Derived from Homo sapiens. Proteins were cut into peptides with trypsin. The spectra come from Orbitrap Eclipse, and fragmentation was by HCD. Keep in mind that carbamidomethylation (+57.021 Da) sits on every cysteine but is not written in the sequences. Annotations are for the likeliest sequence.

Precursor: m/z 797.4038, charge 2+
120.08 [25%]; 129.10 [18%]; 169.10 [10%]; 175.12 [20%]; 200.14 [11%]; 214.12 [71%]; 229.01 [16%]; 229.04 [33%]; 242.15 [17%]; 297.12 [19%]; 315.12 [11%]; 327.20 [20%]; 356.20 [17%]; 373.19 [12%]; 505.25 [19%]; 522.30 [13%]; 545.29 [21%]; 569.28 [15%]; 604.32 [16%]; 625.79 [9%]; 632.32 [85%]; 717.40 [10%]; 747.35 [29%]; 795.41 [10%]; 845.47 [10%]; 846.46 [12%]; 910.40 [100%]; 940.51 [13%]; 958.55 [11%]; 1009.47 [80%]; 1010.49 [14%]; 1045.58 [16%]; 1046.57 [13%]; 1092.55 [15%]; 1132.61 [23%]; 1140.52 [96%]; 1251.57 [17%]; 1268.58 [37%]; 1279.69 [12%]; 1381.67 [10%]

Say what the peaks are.
y1	175.12
y4	505.25
y5	604.32
y6	717.40
y7	845.47
y8	958.55
y9	1045.58
y10	1132.61
y11	1279.69
b3-H2O	297.12
immonium F	120.08

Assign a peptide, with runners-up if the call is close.
1. EGQFSSLQLVAMQR, probability 99%

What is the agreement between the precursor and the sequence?
The deviation from the calculated m/z of 797.4063 is -3.2 ppm.

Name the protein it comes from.
Ephrin type-B receptor 6 (EPHB6, O15197), residues 764 to 777.

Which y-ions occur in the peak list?
y1, y4, y5, y6, y7, y8, y9, y10 and y11.

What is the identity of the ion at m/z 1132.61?
You are looking at y10 at m/z 1132.61, which corresponds to the last 10 residues (SSLQLVAMQR), charge 1+.